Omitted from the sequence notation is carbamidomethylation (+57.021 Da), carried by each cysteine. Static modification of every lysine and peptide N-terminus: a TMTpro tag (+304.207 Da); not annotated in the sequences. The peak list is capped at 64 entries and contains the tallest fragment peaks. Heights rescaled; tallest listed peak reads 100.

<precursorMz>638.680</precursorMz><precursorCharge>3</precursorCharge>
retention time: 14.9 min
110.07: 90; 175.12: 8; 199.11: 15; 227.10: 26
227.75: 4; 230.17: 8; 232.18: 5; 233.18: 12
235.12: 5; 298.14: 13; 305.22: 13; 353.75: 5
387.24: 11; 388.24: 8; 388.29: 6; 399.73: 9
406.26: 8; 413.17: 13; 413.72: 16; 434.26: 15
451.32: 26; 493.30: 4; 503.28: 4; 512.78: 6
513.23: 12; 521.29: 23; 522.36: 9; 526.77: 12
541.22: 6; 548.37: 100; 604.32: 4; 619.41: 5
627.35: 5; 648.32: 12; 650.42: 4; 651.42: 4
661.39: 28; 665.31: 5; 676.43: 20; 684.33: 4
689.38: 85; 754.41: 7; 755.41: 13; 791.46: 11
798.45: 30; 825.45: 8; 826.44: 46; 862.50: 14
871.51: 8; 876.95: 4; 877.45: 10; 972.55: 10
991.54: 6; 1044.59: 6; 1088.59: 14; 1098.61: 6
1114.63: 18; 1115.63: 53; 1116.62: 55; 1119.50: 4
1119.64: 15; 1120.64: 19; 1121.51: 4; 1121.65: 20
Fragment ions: y1 = 451.32 | y2 = 548.37 | y3 = 619.41 | y4 = 676.43 | y5 = 791.46 | y6 = 862.50 | y7 = 991.54 | y8 = 1088.59 | b1 = 434.26 | b2 = 521.29 | b4 = 689.38 | b5 = 826.44 | b5(2+) = 413.72 | b7(2+) = 526.77 | b10(2+) = 648.32 | y9-H2O(2+) = 604.32 | b2-H2O = 503.28 | a1 = 406.26 | a2 = 493.30 | a4 = 661.39 | a5 = 798.45 | int. PE-CO = 199.11 | int. PE = 227.10 | int. HP = 235.12 | int. PEA = 298.14 | int. PEAD = 413.17 | int. PEADGA = 541.22 | imm H = 110.07 | intact tag = 305.22
Putative peptide: ESPAHPEADGAPK
Probability: 99%
Modifications: only the fixed ones | Calculated mass: 1913.0140 Da | Intensity explained: 63% | Protein's organism: Homo sapiens | Precursor neutral mass: 1913.018 Da

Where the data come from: Sample: Homo sapiens. Conditions of this sample: material: cells. Digestion was done with trypsin. Frag. method: HCD.